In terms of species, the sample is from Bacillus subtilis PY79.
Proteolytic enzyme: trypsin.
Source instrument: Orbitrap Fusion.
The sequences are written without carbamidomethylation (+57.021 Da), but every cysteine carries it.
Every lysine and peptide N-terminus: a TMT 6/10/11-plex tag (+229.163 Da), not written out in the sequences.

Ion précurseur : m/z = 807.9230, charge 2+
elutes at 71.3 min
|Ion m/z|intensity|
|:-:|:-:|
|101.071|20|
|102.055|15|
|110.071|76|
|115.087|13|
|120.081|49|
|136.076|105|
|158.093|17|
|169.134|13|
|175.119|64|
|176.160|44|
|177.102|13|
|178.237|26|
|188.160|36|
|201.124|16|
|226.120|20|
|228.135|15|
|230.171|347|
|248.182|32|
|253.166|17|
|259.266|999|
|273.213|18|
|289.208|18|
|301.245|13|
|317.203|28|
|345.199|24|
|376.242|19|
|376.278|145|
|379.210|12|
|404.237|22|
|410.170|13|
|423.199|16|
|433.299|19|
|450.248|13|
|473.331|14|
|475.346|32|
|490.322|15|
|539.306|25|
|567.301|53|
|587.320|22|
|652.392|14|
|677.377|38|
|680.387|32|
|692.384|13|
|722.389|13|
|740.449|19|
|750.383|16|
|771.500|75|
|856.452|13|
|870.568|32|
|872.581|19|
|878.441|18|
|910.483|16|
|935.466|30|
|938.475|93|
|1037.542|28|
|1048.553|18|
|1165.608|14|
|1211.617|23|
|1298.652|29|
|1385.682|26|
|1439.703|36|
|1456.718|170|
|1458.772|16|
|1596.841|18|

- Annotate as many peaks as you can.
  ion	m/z
y1	175.119
y3	379.210
y4	450.248
y6	677.377
y8	935.466
y9	1048.553
y10	1211.617
y11	1298.652
b1	317.203
b2	404.237
b3	567.301
b4	680.387
b6	938.475
b7	1037.542
b8	1165.608
y1-17	158.093
a1	289.208
a2	376.242
a3	539.306
a4	652.392
a6	910.483
imm Q	101.071
imm E	102.055
imm F	120.081
imm Y	136.076
whole tag	230.171

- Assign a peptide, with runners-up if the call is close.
  SSYIEEVQAGFR
Confidence in the match: 99%
Other candidates: nothing close

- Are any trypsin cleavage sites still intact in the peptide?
  No missed cleavages.

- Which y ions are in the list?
  y1, y3, y4, y6, y8, y9, y10 and y11.

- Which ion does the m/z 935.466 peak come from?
  The peak at m/z 935.466 is assigned to y8, which represents the last 8 residues (EEVQAGFR), charge 1+.